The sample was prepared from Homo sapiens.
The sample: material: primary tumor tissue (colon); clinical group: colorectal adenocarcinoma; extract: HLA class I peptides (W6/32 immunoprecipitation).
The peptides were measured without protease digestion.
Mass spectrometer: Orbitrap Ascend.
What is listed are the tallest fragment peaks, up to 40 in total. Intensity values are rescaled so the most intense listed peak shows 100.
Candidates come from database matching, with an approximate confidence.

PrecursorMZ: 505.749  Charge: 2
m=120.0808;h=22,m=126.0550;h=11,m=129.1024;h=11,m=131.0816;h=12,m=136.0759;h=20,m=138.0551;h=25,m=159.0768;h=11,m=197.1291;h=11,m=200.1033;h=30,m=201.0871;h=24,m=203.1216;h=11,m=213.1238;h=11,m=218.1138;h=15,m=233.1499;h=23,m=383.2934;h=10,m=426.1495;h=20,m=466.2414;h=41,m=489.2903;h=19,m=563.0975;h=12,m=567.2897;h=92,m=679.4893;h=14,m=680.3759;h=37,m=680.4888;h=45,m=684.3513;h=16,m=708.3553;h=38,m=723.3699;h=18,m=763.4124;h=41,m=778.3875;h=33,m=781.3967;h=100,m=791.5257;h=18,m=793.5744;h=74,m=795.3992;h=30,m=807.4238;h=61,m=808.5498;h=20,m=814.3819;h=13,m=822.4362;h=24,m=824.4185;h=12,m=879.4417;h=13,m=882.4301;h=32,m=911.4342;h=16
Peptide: GASDLTGSFR - high
PTMs: none; Molecular formula: C42H67N13O16; Explained intensity: 23%; Bonds covered: 5 of 9; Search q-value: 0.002; Taxon: Homo sapiens; Order taken from the database: G1-A2, G7-R10
Fragment annotation: {"466.2414": "y4", "567.2897": "y5", "680.3759": "y6", "795.3992": "y7", "882.4301": "y8", "120.0808": "imm(F)"}